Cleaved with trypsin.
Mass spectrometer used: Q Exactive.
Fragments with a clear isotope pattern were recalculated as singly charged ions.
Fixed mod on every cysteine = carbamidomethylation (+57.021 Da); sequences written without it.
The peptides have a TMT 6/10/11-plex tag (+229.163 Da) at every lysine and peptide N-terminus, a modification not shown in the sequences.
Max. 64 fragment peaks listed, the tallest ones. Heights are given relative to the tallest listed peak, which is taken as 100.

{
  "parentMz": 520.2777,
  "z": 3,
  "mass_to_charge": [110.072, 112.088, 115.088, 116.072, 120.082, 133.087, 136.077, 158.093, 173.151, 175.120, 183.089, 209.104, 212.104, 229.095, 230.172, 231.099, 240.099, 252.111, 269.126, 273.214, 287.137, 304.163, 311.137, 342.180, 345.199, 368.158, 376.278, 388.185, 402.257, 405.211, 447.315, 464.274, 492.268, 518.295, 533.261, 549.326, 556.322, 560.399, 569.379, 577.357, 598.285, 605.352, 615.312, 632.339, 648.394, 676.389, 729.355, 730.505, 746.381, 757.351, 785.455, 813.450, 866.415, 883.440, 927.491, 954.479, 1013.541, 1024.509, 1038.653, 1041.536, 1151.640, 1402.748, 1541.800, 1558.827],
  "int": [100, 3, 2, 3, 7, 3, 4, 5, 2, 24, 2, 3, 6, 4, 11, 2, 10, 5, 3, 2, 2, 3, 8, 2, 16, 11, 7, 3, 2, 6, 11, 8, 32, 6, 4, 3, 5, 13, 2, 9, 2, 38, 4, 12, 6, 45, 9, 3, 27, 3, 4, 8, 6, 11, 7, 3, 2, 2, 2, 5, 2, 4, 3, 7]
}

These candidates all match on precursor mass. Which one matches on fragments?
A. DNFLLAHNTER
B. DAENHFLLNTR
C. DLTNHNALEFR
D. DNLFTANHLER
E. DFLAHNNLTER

Answer: E (DFLAHNNLTER). Matched b and y ions: 4 for A, 2 for B, 2 for C, 3 for D and 15 for E.

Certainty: 0.99
Peak assignments:
Imm-H: 110.072
b4: 676.389
b3: 605.352
b2: 492.268
y6: 746.381
y1: 175.120
b1: 345.199
y5: 632.339
y7: 883.440
tag ion: 230.172
a3: 577.357
y6-NH3: 729.355
a2: 464.274
b5: 813.450
p: 1558.827
Imm-F: 120.082
b6: 927.491
y3: 405.211
y7-NH3: 866.415
a4: 648.394
y4: 518.295
y1-NH3: 158.093
b7: 1041.536
int. HN: 252.111
int. NN: 229.095
y5-NH3: 615.312
a5: 785.455
y8: 954.479
Imm-R-NH3: 112.088
y2: 304.163
y3-NH3: 388.185
int. AH: 209.104
int. NNL: 342.180
y2-NH3: 287.137
int. TE: 231.099
b7-NH3: 1024.509
a7: 1013.541